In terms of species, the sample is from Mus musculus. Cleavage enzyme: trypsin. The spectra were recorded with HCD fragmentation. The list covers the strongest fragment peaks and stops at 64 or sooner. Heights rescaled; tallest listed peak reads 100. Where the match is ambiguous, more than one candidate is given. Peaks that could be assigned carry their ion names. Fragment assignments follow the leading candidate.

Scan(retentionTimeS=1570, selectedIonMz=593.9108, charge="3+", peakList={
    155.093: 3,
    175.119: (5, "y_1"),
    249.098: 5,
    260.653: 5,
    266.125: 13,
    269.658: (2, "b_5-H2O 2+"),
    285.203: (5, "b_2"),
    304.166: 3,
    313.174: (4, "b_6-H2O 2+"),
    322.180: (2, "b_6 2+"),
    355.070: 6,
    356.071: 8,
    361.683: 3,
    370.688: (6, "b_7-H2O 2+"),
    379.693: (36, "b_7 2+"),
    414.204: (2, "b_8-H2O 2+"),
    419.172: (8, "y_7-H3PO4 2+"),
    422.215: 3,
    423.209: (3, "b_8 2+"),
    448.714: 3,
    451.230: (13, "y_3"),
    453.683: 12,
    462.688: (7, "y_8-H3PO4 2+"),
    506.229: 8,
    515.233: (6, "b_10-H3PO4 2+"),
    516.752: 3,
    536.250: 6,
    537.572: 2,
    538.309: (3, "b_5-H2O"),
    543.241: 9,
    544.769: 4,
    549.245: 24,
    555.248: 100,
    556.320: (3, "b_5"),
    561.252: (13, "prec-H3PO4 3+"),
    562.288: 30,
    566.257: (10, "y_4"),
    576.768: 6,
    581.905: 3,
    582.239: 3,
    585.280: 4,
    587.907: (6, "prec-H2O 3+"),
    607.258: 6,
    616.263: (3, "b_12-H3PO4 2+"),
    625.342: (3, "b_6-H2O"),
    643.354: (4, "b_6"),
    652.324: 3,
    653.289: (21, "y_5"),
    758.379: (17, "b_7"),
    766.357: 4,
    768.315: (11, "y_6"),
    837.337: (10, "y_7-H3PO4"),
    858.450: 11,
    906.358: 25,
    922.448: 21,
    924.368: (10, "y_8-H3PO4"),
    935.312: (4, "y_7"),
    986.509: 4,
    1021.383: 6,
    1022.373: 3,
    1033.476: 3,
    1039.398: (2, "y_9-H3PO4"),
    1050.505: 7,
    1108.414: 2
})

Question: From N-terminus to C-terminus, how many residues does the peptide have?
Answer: Residue count: 15.

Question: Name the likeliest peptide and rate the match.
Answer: RKPSSSDSS(+79.97)DSDFER
Assignment confidence: 0.95

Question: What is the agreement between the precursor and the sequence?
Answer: Against the calculated m/z of 593.9109, the error is -0.2 ppm.

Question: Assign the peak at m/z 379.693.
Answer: The peak at m/z 379.693 is b_7 2+: the first 7 residues (RKPSSSD), charge 2+.